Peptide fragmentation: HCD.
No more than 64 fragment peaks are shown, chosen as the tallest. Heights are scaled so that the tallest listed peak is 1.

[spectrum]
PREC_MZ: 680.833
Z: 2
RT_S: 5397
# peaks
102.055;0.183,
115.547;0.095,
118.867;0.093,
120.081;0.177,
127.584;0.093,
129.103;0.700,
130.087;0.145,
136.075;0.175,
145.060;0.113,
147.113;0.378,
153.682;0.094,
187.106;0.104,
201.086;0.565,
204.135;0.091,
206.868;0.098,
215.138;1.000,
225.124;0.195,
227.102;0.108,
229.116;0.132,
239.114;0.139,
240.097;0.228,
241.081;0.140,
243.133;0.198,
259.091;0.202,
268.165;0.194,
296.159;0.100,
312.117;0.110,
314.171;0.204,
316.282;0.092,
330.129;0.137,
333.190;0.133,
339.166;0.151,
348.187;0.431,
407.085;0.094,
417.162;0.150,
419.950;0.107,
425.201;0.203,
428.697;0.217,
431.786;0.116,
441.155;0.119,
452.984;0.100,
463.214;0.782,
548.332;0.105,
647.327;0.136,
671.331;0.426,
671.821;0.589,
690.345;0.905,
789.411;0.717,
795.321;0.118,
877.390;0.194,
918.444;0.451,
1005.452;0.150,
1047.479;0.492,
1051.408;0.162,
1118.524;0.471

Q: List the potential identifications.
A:
- ELAEEVNLN[Deamidated]GSGK (99%)

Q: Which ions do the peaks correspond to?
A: a1 = 102.055; y1-H2O = 129.103; y1-NH3 = 130.087; int GS = 145.060; y1 = 147.113; y2-NH3 = 187.106; int AE = 201.086; y2 = 204.135; a2 = 215.138; b2-H2O = 225.124; int EV = 229.116; int EE-H2O = 241.081; b2 = 243.133; int EE = 259.091; b3-H2O = 296.159; int AEE-H2O = 312.117; b3 = 314.171; int AEE = 330.129; y4 = 348.187; b4-H2O = 425.201; y5 = 463.214; b6 = 671.331; p-H2O²⁺ = 671.821; y7 = 690.345; y8 = 789.411; y9 = 918.444; y10 = 1047.479; y11 = 1118.524